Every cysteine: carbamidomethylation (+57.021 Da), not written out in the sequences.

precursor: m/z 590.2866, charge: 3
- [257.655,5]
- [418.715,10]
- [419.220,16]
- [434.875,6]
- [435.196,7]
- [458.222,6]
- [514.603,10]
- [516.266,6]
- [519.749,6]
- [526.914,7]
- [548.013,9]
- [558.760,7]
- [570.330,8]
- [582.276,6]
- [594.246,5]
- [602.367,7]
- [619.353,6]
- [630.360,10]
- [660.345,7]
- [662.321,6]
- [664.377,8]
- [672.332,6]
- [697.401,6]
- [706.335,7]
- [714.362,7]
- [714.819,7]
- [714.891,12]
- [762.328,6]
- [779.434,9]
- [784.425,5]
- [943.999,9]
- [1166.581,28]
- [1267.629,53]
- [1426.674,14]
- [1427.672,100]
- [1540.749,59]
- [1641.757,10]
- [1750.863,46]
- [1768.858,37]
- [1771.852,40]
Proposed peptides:
- EVICTSKDGDRFWR	good
PTMs: only the fixed ones; Chemical formula: C76H117N23O24S; Mass error: +1.0 ppm; Explained intensity: 48%; Taxon: Arabidopsis thaliana
Fragment ions: 664.377 = y4 | 418.715 = y6++ | 1166.581 = y9 | 1267.629 = y10 | 1427.672 = y11 | 1540.749 = y12 | 458.222 = b8-H2O++ | 1768.858 = prec

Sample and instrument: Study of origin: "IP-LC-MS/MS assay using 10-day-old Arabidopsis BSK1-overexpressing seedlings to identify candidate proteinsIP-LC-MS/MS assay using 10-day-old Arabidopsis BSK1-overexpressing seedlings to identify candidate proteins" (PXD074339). The sample comes from Arabidopsis thaliana. Experimental condition: material: seedlings; time: 10 days; extract: anti-GFP immunoprecipitation. Enzyme: trypsin. The instrument in this experiment was timsTOF Pro; ions were fragmented by CID.